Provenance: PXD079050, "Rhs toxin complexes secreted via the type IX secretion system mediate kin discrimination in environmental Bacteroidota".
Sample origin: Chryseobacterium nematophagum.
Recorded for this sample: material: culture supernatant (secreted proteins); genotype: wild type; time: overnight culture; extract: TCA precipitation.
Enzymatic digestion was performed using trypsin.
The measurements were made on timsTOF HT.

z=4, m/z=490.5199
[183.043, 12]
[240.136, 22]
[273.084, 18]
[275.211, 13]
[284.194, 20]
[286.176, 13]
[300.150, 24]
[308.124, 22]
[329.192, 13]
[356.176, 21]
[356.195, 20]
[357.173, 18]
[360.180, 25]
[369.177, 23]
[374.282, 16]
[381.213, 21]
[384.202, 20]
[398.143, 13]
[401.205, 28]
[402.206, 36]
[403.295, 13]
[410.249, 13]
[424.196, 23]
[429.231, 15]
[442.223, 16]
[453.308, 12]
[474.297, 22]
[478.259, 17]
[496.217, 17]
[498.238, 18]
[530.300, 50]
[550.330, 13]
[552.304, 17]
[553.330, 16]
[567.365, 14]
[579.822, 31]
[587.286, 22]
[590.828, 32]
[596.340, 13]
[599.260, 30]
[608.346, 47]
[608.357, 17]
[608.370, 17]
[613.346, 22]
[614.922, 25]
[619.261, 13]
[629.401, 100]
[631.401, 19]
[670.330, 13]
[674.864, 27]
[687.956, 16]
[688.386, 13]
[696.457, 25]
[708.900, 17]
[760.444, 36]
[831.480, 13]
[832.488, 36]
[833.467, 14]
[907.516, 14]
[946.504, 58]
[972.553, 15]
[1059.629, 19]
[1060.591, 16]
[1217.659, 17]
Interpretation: IATLDVMGVLDAMPEKKK - 99%
Modifications: none | Elemental formula: C86H151N21O26S2 | Precursor error: -3.9 ppm | Intensity explained: 29% | Bond coverage: 10 of 17 | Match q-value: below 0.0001 | From protein: OmpH family outer membrane protein (D1631_04805, A0A3M7LE65) | Location: 25-42 | Observed mass: 1958.050 Da
Peak labels: 275.211 y2; 629.401 y5; 760.444 y6; 831.480 y7; 946.504 y8; 530.300 y9^2+; 579.822 y10^2+; 608.346 y11^2+; 286.176 b3; 613.346 b6; 401.205 int ATLD